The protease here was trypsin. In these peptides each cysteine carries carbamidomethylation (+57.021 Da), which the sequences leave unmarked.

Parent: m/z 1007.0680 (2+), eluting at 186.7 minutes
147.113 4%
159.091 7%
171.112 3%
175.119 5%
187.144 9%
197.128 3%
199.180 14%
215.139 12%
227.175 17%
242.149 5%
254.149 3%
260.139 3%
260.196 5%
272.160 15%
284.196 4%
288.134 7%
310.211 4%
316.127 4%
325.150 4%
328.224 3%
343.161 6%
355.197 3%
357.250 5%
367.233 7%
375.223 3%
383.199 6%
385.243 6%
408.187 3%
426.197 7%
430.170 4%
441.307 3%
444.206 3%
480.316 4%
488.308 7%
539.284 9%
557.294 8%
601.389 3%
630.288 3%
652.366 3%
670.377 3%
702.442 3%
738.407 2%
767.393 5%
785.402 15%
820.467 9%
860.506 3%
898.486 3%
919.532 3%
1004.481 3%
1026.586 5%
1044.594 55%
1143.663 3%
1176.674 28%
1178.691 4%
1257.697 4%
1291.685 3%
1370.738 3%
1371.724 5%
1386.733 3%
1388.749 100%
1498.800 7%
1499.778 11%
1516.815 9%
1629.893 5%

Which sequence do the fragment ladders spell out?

Converting the precursor at m/z 1007.0680 (2+) to neutral mass gives 2012.121 Da.

y ladder as read from the C-terminus, with water plus a proton (19.018) as the base:
y1 147.113: +128.095 = K
y2 260.196: +113.083 = L/I
y3 375.223: +115.027 = D
y4 488.308: +113.085 = L/I
y5 601.389: +113.081 = L/I
y6 702.442: +101.053 = T
y8 860.506: +158.064 = a mass that would fit A + S, or G + T
y10 1044.594: +184.088 = a mass that would fit P + S
y11 1143.663: +99.069 = V
y12 1257.697: +114.034 = N
y13 1386.733: +129.036 = E
Last y -> MH+ (whole peptide): 626.40 = a stretch that the mass alone does not identify

With a proton (1.007) as the starting point, the b ladder from the N-terminus reads:
b2 227.175: +226.168 = possibly L/I + L/I
b4 441.307: +214.132 = a mass that would fit L/I + T

Given the precursor mass, the b ion at 441.307 and the y ion at 1386.733 break bonds that are 186.10 apart: W

So far the sequence reads {226.168}{214.132}WENV{184.088}{158.064}TLLDLK, with masses in place of the unread parts. L is written for L/I.

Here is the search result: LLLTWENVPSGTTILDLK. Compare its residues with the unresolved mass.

LL accounts for the 226.168 gap (calc. 226.168).
LT accounts for the 214.132 gap (calc. 214.132).
PS accounts for the 184.088 gap (calc. 184.085).
GT accounts for the 158.064 gap (calc. 158.069).
The whole peptide comes to 2012.119 Da, against 2012.121 measured.

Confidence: fairly high
Matched peaks: y1+ at 147.113, W immonium at 159.091, a2+ at 199.180, b2+ at 227.175, y2+ at 260.196, internal LLT-H2O at 310.211, internal ENV-H2O at 325.150, internal LLT at 328.224, internal ENV at 343.161, y3+ at 375.223, internal WEN at 430.170, b4+ at 441.307, internal PSGTT at 444.206, y4+ at 488.308, internal PSGTTI at 557.294, y5+ at 601.389, y6+ at 702.442, b6-H2O+ at 738.407, y8+ at 860.506, y10-H2O+ at 1026.586, y10+ at 1044.594, y11+ at 1143.663, y12+ at 1257.697, y13+ at 1386.733